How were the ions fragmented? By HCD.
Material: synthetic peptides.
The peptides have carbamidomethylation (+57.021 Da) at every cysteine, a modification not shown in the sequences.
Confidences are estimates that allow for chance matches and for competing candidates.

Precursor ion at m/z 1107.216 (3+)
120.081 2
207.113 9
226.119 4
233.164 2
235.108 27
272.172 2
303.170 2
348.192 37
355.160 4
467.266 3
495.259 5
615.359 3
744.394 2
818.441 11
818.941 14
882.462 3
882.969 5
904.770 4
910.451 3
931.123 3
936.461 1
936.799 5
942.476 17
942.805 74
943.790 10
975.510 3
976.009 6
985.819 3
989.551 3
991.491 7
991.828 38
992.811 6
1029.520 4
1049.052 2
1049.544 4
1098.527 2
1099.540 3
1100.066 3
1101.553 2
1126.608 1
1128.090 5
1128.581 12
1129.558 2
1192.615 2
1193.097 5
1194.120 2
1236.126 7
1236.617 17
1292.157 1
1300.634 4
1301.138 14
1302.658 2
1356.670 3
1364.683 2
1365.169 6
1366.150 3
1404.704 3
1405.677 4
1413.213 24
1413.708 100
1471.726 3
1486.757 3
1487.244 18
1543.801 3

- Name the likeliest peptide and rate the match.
  SFIFPQESEGTFWQPQRQHSSSLPVFPR
Certainty: firm, 99%
Other contenders: none close

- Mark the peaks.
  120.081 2 immonium F
207.113 9 a2
226.119 4 n/a
233.164 2 n/a
235.108 27 b2
272.172 2 y2
303.170 2 n/a
348.192 37 b3
355.160 4 internal PQE
467.266 3 a4
495.259 5 b4
615.359 3 y5
744.394 2 n/a
818.441 11 y14^2
818.941 14 y14^2 isotope
882.462 3 y15^2
882.969 5 y15^2 isotope
904.770 4 n/a
910.451 3 n/a
931.123 3 n/a
936.461 1 b8
936.799 5 n/a
942.476 17 n/a
942.805 74 n/a
943.790 10 n/a
975.510 3 y16^2
976.009 6 y16^2 isotope
985.819 3 n/a
989.551 3 y9
991.491 7 y25^3
991.828 38 n/a
992.811 6 n/a
1029.520 4 n/a
1049.052 2 y17^2
1049.544 4 n/a
1098.527 2 n/a
1099.540 3 n/a
1100.066 3 n/a
1101.553 2 precursor-NH3^3
1126.608 1 y10
1128.090 5 y19^2
1128.581 12 n/a
1129.558 2 n/a
1192.615 2 y20^2
1193.097 5 n/a
1194.120 2 n/a
1236.126 7 y21^2
1236.617 17 y21^2 isotope
1292.157 1 n/a
1300.634 4 y22^2
1301.138 14 n/a
1302.658 2 n/a
1356.670 3 n/a
1364.683 2 y23^2
1365.169 6 n/a
1366.150 3 n/a
1404.704 3 y24-NH3^2
1405.677 4 n/a
1413.213 24 y24^2
1413.708 100 n/a
1471.726 3 n/a
1486.757 3 n/a
1487.244 18 n/a
1543.801 3 n/a